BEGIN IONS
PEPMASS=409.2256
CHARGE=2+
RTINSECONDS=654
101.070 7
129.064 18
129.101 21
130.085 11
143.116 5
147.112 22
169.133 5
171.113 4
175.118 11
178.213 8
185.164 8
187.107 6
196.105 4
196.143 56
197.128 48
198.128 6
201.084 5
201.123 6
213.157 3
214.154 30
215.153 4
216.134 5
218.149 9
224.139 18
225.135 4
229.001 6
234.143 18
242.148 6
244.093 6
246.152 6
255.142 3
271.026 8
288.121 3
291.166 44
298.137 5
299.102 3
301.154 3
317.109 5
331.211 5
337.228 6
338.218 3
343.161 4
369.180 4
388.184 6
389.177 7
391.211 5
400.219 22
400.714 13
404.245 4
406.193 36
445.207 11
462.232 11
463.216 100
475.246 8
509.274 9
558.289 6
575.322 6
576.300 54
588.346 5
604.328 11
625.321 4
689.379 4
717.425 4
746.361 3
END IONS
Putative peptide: QILGN[Deamidated]GSK
Probability correct: 99%
Formula: C34H60N10O13
Calculated mass: 816.4341 Da
Mass error: +3.1 ppm
Intensity explained: 59%
Neutral mass: 816.437 Da
Residues the ladder does not order: none
Interpreted peaks:
101.070,a1
129.101,y1-18
130.085,y1-17
143.116,int. LG-28
147.112,y1
171.113,int. LG
214.154,a2
216.134,y2-18
224.139,b2-18
234.143,y2
242.148,b2
291.166,y3
317.109,int. GN[Deamidated]GS
337.228,b3-18
343.161,int. LGN[Deamidated]G
388.184,y4-18
400.219,precursor-18(2+)
400.714,precursor-17(2+)
406.193,y4
445.207,y5-18
463.216,y5
509.274,b5-18
558.289,y6-18
576.300,y6
689.379,y7

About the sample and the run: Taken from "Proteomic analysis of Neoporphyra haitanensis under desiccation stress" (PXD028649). The sample was taken from Pyropia haitanensis. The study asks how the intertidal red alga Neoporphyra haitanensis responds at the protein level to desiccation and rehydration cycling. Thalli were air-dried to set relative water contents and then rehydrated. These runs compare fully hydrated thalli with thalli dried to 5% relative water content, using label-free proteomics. Sample details: material: thalli; treatment: hydrated (control). Digested with trypsin. Spectra were recorded on Orbitrap Fusion Lumos using HCD fragmentation.